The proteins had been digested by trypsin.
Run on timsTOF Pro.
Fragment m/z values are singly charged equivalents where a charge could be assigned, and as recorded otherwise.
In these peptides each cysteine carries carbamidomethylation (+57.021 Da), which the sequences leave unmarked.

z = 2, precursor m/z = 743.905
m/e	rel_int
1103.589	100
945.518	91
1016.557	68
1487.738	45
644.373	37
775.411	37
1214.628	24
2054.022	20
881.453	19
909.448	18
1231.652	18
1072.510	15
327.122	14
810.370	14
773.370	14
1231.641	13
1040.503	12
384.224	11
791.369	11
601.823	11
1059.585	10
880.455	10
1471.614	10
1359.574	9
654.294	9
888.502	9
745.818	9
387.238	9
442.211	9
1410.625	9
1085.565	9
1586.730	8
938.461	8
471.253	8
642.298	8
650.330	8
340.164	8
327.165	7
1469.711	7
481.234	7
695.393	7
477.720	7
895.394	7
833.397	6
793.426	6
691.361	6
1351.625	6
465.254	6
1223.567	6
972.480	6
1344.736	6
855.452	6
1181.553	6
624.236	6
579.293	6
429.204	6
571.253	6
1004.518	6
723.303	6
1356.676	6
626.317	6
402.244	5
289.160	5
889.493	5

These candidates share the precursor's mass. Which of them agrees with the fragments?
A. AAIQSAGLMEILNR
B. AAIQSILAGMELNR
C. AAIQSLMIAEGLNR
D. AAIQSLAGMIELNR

A. The b and y ions that match come to 14 for A, 9 for B, 9 for C and 11 for D.

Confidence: confident, 99%
Assigned peaks: 289.160 is y2; 384.224 is b4; 402.244 is y3; 471.253 is b5; 644.373 is y5; 775.411 is y6; 888.502 is y7; 945.518 is y8; 972.480 is b10; 1016.557 is y9; 1085.565 is b11; 1103.589 is y10; 1214.628 is y11-NH3; 1231.641 is y11; 1344.736 is y12